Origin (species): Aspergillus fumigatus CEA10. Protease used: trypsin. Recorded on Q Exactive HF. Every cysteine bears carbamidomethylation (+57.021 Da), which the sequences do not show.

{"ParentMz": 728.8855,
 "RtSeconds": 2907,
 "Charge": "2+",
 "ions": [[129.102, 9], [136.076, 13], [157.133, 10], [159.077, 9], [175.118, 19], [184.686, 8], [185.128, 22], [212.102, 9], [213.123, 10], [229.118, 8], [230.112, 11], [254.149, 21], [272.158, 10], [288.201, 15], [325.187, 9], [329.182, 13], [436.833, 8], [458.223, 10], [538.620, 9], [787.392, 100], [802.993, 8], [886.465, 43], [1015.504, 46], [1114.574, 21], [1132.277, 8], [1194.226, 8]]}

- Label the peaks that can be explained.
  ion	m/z
a2	157.133
int(AS)	159.077
y1	175.118
b2	185.128
int(ASA-H2O)	212.102
int(VE)	229.118
int(ASA)	230.112
b3-H2O	254.149
b3	272.158
y2	288.201
b4-H2O	325.187
int(ASAV)	329.182
y7	787.392
y8	886.465
y9	1015.504
y10	1114.574

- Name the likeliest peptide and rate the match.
  IASAVEVGPSEELR
Assignment confidence: 99%